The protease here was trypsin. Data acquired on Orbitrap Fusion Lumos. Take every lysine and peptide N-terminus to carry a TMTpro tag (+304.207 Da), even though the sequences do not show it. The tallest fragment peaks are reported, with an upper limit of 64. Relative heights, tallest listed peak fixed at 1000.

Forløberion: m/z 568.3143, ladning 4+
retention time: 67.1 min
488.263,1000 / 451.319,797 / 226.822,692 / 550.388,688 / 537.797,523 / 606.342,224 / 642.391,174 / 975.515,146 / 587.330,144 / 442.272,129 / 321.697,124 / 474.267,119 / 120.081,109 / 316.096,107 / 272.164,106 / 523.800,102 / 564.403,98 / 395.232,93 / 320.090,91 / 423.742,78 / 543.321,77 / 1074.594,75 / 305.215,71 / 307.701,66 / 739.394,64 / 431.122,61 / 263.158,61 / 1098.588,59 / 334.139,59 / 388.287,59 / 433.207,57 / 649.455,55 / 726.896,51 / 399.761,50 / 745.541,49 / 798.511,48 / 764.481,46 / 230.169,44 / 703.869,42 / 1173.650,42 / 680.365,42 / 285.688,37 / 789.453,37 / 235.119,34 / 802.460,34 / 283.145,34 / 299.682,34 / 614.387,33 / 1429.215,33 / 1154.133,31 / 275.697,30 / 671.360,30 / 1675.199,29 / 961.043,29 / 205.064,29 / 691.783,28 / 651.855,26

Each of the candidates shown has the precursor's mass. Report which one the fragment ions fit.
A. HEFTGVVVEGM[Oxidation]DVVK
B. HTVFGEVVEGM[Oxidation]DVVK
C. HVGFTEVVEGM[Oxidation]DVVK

B. Number of matched b and y ions: 14 for A, 21 for B and 16 for C.

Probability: 99%
Fragment assignments:
120.08	immonium F
205.06	int(GM[Oxidation])
263.16	b2-H2O++
272.16	b2++
275.70	y2++
305.22	tag ion
320.09	int(GM[Oxidation]D)
321.70	b3++
334.14	int(FGE)
395.23	b4++
423.74	b5++
433.21	int(VFGE)
442.27	b1
451.32	y1
488.26	b6++
537.80	b7++
543.32	b2
550.39	y2
587.33	b8++
614.39	a3
642.39	b3
649.46	y3
651.86	b9++
671.36	b10-H2O++
680.37	b10++
764.48	y4
789.45	b4
975.52	b6
1074.59	b7
1173.65	b8